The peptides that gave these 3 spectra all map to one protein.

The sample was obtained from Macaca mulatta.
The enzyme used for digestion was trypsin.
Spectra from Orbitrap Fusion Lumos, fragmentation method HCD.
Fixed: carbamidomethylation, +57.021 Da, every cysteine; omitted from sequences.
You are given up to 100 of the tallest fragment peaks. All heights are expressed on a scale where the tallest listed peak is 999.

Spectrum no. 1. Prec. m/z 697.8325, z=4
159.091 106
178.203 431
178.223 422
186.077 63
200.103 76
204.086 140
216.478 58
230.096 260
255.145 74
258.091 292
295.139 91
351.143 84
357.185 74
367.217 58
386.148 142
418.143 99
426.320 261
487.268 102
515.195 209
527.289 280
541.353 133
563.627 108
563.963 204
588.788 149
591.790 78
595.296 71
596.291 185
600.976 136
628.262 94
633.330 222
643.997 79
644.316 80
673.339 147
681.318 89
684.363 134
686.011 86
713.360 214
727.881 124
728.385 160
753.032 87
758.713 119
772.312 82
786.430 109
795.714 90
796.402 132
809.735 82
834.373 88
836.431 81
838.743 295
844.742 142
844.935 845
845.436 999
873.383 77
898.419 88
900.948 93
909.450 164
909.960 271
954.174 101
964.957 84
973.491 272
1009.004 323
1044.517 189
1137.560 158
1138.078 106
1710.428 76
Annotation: W immonium at 159.091 | a2 at 230.096 | y2-NH3 at 255.145 | b2 at 258.091 | y6 2+ at 357.185 | b3 at 386.148 | internal CQE at 418.143 | y4 at 487.268 | b4 at 515.195 | y14 3+ at 563.627 | y14 3+ isotope at 563.963 | y11 2+ at 684.363 | y6 at 713.360 | y12 2+ at 727.881 | y12 2+ isotope at 728.385 | y19 3+ at 758.713 | b6 at 772.312 | y13 2+ at 796.402 | y14-NH3 2+ at 836.431 | y14 2+ at 844.935 | y14 2+ isotope at 845.436 | y15-NH3 2+ at 900.948 | y15 2+ at 909.450 | y15 2+ isotope at 909.960 | y16-NH3 2+ at 964.957 | y16 2+ at 973.491 | y17 2+ at 1009.004 | y18 2+ at 1044.517 | y19 2+ at 1137.560
Candidate peptides: {"PCQEWAAQEPHSHRIFTPETNPR": "99%"}

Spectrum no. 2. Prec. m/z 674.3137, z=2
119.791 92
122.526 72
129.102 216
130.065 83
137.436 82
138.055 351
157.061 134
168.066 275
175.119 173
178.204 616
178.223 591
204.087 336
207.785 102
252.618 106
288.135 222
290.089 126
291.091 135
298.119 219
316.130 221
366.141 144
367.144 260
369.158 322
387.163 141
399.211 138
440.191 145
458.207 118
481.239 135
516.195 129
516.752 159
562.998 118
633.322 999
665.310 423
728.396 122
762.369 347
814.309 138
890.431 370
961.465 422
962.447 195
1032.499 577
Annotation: y1 at 175.119 | a2 at 288.135 | b2-H2O at 298.119 | b2 at 316.130 | b3-H2O at 369.158 | b3 at 387.163 | y3 at 399.211 | b4-H2O at 440.191 | b4 at 458.207 | y8 2+ at 481.239 | y9 2+ at 516.752 | y5 at 633.322 | p-H2O 2+ at 665.310 | y6 at 762.369 | y7 at 890.431 | y8 at 961.465 | y9 at 1032.499
Candidate peptides: {"EWAAQEPHSHR": "99%"}

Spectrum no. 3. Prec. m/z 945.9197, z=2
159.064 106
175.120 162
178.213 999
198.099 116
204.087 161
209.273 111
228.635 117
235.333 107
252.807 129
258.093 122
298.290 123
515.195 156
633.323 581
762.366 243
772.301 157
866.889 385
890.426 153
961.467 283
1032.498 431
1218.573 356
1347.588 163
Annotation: y1 at 175.120 | internal PC at 258.093 | internal PCQE at 515.195 | y5 at 633.323 | y6 at 762.366 | y14 2+ at 866.889 | y7 at 890.426 | y8 at 961.467 | y9 at 1032.498 | y10 at 1218.573
Candidate peptides: {"GTPCQEWAAQEPHSHR": "99%"}

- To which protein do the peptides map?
  Plasminogen (PLG, P12545).

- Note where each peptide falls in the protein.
  GTPCQEWAAQEPHSHR (499-514), PCQEWAAQEPHSHRIFTPETNPR (501-523), EWAAQEPHSHR (504-514).

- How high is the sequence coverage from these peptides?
  They cover 25 of 810 residues (3%).